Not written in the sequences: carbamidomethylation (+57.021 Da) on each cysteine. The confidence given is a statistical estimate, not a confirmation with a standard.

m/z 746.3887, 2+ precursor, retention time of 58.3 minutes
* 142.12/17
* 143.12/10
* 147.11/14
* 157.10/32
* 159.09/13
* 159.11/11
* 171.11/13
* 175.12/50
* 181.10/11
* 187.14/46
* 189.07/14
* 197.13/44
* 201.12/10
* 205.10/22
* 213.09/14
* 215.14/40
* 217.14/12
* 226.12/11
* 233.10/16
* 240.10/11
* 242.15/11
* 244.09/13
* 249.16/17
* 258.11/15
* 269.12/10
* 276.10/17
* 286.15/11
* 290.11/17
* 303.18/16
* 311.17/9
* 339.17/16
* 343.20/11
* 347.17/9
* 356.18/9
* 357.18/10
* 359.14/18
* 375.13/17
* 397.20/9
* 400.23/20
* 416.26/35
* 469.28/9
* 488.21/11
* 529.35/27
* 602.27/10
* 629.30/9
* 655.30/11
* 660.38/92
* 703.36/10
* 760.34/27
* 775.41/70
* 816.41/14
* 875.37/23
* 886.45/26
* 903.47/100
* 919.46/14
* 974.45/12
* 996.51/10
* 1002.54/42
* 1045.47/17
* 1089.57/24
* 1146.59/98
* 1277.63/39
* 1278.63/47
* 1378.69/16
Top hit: ITMGSVQDMIIQR (99%)
Calculated monoisotopic mass: 1490.7585 Da
Error: +2.9 ppm
Share of listed intensity explained: 64%
Bonds covered: 12 of 12
Residues the ladder does not order: none
What each peak is:
* 142.12/17 ?
* 143.12/10 ?
* 147.11/14 ?
* 157.10/32 ?
* 159.09/13 ?
* 159.11/11 ?
* 171.11/13 ?
* 175.12/50 y1
* 181.10/11 ?
* 187.14/46 a2
* 189.07/14 internal MG
* 197.13/44 b2-H2O
* 201.12/10 ?
* 205.10/22 internal TM-CO
* 213.09/14 ?
* 215.14/40 b2
* 217.14/12 ?
* 226.12/11 ?
* 233.10/16 internal TM
* 240.10/11 ?
* 242.15/11 internal IQ
* 244.09/13 internal QD
* 249.16/17 ?
* 258.11/15 ?
* 269.12/10 ?
* 276.10/17 internal MGS
* 286.15/11 y2-NH3
* 290.11/17 ?
* 303.18/16 y2
* 311.17/9 ?
* 339.17/16 ?
* 343.20/11 ?
* 347.17/9 ?
* 356.18/9 ?
* 357.18/10 ?
* 359.14/18 ?
* 375.13/17 internal QDM
* 397.20/9 ?
* 400.23/20 ?
* 416.26/35 y3
* 469.28/9 ?
* 488.21/11 ?
* 529.35/27 y4
* 602.27/10 ?
* 629.30/9 ?
* 655.30/11 ?
* 660.38/92 y5
* 703.36/10 ?
* 760.34/27 ?
* 775.41/70 y6
* 816.41/14 ?
* 875.37/23 ?
* 886.45/26 y7-NH3
* 903.47/100 y7
* 919.46/14 ?
* 974.45/12 ?
* 996.51/10 ?
* 1002.54/42 y8
* 1045.47/17 ?
* 1089.57/24 y9
* 1146.59/98 y10
* 1277.63/39 y11
* 1278.63/47 y11 isotope
* 1378.69/16 y12

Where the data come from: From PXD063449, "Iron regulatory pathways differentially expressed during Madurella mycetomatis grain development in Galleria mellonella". The sample analysed here came from Madurella mycetomatis. The sample: strain: MM55; material: mycelia; treatment: iron limitation; time: 7 days; medium: iron-deplete yeast nitrogen base with glucose and glutamine, pH 6.5; extract: SDS lysate, FASP tryptic digest. Cleavage enzyme: trypsin. The instrument in this experiment was Q Exactive; ions were fragmented by HCD.